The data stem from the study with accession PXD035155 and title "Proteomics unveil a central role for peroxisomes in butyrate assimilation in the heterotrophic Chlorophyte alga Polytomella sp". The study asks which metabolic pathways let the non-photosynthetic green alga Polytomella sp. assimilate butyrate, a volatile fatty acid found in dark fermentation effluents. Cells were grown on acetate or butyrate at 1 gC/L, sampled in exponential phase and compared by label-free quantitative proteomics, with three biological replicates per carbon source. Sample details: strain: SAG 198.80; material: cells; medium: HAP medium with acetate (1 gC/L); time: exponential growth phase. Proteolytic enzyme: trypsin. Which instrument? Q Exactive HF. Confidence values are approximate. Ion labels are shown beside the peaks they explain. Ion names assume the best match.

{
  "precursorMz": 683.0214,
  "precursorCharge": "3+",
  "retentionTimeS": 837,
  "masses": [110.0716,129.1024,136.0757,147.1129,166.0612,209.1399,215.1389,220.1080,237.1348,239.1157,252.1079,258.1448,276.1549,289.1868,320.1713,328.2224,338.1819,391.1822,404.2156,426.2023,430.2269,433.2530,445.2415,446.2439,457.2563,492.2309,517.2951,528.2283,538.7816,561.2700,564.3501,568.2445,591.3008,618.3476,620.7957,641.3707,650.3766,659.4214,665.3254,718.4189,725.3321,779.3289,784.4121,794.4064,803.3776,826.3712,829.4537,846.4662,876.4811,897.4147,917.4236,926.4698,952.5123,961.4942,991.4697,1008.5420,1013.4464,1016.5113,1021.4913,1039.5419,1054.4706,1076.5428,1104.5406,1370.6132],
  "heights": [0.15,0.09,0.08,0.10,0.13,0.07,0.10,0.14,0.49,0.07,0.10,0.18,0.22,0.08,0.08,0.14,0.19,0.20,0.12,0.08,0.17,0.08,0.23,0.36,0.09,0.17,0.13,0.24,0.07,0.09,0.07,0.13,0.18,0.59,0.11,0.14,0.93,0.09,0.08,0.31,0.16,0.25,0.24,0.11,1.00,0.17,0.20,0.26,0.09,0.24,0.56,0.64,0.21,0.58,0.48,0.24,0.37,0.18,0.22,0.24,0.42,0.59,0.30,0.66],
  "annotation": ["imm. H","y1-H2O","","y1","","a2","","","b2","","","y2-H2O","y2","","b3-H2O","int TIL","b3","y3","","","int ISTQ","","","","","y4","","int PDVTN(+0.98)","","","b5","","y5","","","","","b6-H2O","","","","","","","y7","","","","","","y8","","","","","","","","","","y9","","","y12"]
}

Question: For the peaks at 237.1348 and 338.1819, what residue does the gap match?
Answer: They sit 101.0471 apart, and that matches threonine (T) (residue mass 101.0477).

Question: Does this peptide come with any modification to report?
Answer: Yes, it is modified: deamidation on N16.

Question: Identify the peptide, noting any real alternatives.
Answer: VHTILISTQHNPDVTN(+0.98)EK
Assignment confidence: 99%
Runners-up: none close

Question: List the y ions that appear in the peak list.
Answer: y1, y2, y3, y4, y5, y7, y8, y9 and y12.